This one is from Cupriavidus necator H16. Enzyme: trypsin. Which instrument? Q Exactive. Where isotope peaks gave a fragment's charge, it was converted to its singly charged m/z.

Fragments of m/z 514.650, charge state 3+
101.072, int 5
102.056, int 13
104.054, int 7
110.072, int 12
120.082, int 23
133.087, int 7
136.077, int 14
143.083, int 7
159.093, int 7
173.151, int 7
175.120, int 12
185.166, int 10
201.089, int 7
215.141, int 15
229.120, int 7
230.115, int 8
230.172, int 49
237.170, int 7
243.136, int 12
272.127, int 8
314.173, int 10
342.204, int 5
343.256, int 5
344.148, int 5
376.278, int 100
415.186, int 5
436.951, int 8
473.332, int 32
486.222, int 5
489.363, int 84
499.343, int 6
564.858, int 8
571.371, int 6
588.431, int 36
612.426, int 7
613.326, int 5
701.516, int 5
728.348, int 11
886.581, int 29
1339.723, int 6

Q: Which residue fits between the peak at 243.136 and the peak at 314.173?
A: The interval measures 71.037 and matches alanine (A), residue mass 71.037.

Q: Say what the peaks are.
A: 376.278 -> y1+ +K[+229.1629] | 489.363 -> y2+ +L | 588.431 -> y3+ +V | 701.516 -> y4+ +L | 243.136 -> b2+ +LE | 314.173 -> b3+ +A | 613.326 -> b6+ +AEV | 728.348 -> b7+ +D | 215.141 -> a2+ | 143.083 -> AA internal | 201.089 -> EA internal | 229.120 -> EV internal | 272.127 -> EAA internal | 342.204 -> DLL internal | 344.148 -> EVD internal | 415.186 -> AEVD internal | 102.056 -> immonium E | 230.172 -> whole tag

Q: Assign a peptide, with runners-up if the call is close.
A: {"LEAAEVDLLVLK[+229.1629]": "99%"}

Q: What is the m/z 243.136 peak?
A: The annotation at m/z 243.136 is b2+, which stands for the first 2 residues (LE), charge 1+.

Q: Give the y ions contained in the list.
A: y1, y2, y3 and y4.

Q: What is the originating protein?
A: Large ribosomal subunit protein uL15 (rplO, Q0K638), residues 85 to 96.

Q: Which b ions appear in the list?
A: b2, b3, b6 and b7.